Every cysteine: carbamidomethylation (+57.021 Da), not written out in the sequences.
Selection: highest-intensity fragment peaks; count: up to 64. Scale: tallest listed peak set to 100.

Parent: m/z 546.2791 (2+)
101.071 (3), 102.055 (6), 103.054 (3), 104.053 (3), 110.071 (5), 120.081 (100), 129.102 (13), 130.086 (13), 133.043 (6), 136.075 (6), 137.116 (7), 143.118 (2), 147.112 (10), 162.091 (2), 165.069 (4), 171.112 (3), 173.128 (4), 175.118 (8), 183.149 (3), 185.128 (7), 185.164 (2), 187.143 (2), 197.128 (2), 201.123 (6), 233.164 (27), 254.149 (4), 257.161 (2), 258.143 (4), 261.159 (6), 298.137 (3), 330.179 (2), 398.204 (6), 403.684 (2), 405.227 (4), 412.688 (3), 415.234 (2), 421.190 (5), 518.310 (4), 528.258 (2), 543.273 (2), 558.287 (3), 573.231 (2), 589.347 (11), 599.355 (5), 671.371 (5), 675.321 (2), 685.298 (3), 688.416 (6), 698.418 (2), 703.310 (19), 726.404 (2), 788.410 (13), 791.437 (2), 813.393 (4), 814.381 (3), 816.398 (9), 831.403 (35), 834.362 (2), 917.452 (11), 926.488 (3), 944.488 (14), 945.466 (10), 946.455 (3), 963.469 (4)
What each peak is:
- 147.112: y1 +K
- 298.137: y2 +E[Cation:Na]
- 558.287: y4 +FL
- 671.371: y5 +I
- 831.403: y6 +C
- 944.488: y7 +L
- 261.159: b2 +FL
- 421.190: b3 +C
- 129.102: y1-H2O
- 130.086: y1-NH3
- 813.393: y6-H2O
- 814.381: y6-NH3
- 233.164: a2
- 120.081: Imm-F
- 133.043: Imm-C(cam)
Leading candidate: FLCIFLEK plus a sodium ion in place of a proton (+21.982 Da), site not determined
Probability: 90%
Close rivals: none found
Protein: DNA-dependent protein kinase catalytic subunit (PRKDC, P78527) | Precursor neutral mass: 1090.544 Da

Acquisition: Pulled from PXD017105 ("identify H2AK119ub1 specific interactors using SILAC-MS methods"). Organism of origin: Homo sapiens. Conditions of this sample: strain: HEK293T; material: nuclear extract pull-down; extract: mononucleosome pull-down, in-gel digest; bait: H2AK119ub1 mononucleosome and unmodified H2A mononucleosome mixed. The digestion used trypsin. Mass spectrometer Q Exactive, fragmentation HCD.